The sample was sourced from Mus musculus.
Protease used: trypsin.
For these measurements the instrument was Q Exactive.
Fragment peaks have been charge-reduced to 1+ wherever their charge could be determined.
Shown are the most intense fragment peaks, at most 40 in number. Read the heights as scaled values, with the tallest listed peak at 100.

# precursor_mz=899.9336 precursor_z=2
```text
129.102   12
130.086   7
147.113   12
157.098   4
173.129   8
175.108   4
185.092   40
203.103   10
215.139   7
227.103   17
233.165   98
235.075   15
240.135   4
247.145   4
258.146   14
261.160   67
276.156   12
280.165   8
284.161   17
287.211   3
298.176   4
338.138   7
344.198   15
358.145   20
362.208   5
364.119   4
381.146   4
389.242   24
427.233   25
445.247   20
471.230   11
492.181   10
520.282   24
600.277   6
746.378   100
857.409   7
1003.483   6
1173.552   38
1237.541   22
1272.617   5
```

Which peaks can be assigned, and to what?
y1 +K: 147.113
y2 +E: 276.156
y3 +L: 389.242
y4 +M: 520.282
y6 +PE: 746.378
y8 +EQ: 1003.483
y10 +SM(+15.99): 1237.541
b2 +FL: 261.160
b3 +T: 362.208
y1-H2O: 129.102
y1-NH3: 130.086
y2-H2O: 258.146
y7-NH3: 857.409
y10-CH4SO: 1173.552
y11-CH4SO: 1272.617
b3-H2O: 344.198
b4-H2O: 445.247
a2: 233.165
int. TT-CO: 175.108
int. TT-H2O: 185.092
int. TT: 203.103
int. LT: 215.139
int. PE: 227.103
int. SM(+15.99): 235.075
int. PEM: 358.145
int. SM(+15.99)E: 364.119
int. PEML: 471.230
int. SM(+15.99)EQ: 492.181

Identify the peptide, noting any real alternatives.
FLTTVSM(+15.99)EQPEMLEK - confident, 99%

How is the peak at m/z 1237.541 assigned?
Peak m/z 1237.541 -> y10: the last 10 residues (SMEQPEMLEK), charge 1+.